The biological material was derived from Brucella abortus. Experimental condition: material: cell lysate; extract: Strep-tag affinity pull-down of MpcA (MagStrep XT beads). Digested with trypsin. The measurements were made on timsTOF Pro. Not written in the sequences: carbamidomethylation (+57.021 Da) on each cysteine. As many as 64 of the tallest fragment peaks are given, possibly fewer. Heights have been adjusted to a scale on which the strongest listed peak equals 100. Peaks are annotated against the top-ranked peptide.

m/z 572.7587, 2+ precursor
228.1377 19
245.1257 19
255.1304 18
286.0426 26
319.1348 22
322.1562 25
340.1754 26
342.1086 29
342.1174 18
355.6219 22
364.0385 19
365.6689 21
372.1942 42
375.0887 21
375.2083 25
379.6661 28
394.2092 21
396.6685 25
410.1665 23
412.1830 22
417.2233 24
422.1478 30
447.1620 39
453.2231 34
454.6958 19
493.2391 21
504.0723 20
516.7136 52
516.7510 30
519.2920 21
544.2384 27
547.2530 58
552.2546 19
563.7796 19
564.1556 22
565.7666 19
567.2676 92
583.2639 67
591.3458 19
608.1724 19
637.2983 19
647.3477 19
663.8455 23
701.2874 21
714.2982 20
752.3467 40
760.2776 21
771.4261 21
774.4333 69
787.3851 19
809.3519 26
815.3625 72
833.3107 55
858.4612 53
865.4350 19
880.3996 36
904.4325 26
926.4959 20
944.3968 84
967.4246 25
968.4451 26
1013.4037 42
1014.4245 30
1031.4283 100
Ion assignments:
| m/z | ion |
|---|---|
| 453.2231 | y3 |
| 567.2676 | y4 |
| 714.2982 | y5 |
| 815.3625 | y6 |
| 880.3996 | y7-64 |
| 944.3968 | y7 |
| 967.4246 | y8-64 |
| 1013.4037 | y8-18 |
| 1031.4283 | y8 |
Assignment: ISETM[+15.9949]NFMR
P(correct): 0.55
Other contenders: ISETMNFM[+15.9949]R [0.45]
From protein: Phospho-2-dehydro-3-deoxyheptonate aldolase (dhs, Q57DB6); Location: 206-214; Taxon: Brucella abortus